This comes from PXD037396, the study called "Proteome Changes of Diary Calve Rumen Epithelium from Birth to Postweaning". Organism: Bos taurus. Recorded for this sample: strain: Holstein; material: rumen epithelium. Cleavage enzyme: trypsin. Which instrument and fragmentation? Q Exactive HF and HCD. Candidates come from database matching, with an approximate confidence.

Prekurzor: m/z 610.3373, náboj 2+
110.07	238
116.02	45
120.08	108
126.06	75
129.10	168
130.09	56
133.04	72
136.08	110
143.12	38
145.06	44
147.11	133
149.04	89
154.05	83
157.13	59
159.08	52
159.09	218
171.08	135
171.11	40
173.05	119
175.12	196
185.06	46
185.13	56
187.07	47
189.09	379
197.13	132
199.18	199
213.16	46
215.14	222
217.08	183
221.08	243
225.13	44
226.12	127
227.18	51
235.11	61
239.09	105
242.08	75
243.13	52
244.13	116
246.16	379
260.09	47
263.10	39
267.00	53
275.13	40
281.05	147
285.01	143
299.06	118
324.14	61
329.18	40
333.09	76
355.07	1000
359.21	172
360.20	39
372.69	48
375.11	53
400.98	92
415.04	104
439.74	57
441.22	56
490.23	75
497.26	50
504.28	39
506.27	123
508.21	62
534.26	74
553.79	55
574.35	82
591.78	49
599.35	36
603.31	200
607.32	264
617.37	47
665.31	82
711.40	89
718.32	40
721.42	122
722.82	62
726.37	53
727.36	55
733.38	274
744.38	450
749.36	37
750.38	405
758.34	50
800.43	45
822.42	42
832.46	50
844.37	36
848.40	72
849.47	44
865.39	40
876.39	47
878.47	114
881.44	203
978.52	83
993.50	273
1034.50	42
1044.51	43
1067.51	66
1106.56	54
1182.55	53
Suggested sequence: LLDKFIEDAR [near certain, 99%]
Calculated monoisotopic mass: 1218.6608 Da; Error: -0.6 ppm; Bond coverage: 8 of 9; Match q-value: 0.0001; Precursor neutral mass: 1218.660 Da; Residues the ladder does not order: E7-D8
Fragment matches:
- 120.08: Imm-F
- 175.12: y1
- 199.18: a2
- 227.18: b2
- 246.16: y2
- 439.74: y7++
- 490.23: y4
- 497.26: y8++
- 504.28: int(LDKF)
- 553.79: y9++
- 603.31: y5
- 617.37: b5
- 750.38: y6
- 878.47: y7
- 993.50: y8